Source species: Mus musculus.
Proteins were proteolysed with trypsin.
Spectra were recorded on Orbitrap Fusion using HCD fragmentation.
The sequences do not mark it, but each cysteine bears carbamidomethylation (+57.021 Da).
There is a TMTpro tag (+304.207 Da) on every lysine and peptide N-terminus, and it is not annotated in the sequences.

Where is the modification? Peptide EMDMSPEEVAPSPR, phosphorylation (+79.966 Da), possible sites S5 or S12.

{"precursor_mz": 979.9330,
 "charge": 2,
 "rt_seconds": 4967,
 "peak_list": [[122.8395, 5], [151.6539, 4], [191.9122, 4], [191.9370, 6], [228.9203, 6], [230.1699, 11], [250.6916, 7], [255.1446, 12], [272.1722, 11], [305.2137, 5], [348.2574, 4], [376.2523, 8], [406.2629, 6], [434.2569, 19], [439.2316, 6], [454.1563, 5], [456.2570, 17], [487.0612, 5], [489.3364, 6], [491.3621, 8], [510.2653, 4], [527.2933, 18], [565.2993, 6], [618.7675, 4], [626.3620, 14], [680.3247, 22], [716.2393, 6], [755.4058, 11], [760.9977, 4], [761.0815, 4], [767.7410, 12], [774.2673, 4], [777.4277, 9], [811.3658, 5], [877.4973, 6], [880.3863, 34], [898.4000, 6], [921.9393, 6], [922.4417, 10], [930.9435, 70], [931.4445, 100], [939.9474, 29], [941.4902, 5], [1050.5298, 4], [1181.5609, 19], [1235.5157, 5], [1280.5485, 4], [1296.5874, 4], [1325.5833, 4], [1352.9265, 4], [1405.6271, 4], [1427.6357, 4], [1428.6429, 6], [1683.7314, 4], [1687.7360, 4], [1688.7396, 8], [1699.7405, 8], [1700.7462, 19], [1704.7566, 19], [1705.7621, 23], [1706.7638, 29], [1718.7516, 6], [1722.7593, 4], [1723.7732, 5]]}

Agreement with y4 at 456.2570, y5 at 527.2933 and y6 at 626.3620 is found for S5 but not for S12. S5 carries the modification: EMDMS(+79.97)PEEVAPSPR.

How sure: very high
Labelled peaks: 255.1446 y2-NH3, 272.1722 y2, 305.2137 cleaved tag, 406.2629 a1, 434.2569 b1, 439.2316 y4-NH3, 456.2570 y4, 510.2653 y5-NH3, 527.2933 y5, 565.2993 b2, 626.3620 y6, 680.3247 b3, 755.4058 y7, 811.3658 b4, 880.3863 b5-H3PO4, 930.9435 precursor-H3PO4++, 931.4445 precursor-H3PO4++ isotope, 1050.5298 y10-H3PO4, 1181.5609 y11-H3PO4, 1235.5157 b8-H3PO4, 1296.5874 y12-H3PO4, 1405.6271 b10-H3PO4, 1427.6357 y13-H3PO4, 1428.6429 y13-H3PO4 isotope